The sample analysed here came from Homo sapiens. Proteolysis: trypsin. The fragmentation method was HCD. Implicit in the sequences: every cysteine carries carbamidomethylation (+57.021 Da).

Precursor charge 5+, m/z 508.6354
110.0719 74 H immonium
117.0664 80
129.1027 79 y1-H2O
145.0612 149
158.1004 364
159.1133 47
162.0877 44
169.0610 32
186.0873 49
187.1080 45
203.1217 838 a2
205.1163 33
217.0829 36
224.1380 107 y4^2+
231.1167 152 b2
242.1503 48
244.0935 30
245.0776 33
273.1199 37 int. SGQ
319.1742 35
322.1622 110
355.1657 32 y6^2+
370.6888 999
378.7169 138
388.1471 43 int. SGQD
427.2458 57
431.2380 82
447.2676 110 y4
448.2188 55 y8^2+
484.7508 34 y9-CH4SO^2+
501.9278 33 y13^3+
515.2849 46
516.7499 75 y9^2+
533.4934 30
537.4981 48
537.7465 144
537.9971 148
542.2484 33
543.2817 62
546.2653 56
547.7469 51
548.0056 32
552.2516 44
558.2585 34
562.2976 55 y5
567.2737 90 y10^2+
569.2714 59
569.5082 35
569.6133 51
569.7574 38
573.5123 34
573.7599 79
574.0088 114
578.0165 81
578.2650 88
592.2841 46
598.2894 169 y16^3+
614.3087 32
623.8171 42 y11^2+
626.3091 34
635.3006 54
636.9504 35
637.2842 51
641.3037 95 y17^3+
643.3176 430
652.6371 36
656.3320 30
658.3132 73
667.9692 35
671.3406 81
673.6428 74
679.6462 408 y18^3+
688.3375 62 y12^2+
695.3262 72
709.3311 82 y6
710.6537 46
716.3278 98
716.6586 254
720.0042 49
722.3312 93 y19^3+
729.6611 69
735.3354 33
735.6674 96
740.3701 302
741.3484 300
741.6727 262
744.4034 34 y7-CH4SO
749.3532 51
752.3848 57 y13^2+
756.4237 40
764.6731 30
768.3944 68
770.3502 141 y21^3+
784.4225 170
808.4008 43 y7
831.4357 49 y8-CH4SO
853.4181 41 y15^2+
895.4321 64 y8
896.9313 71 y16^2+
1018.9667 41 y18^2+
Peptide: MVSGQDESSDKEITHSVM(ox)DSGRK
How sure: 99%
Competing matches: none found
Mods: oxidation on M18 | Calculated monoisotopic mass: 2538.1326 Da | Precursor error: +3.1 ppm | Explained intensity: 33% | Backbone bonds with an ion: 16 of 22 | Species: Homo sapiens | Order not shown by the fragments: M1-V2, S3-G4, S9-D10, S20-K23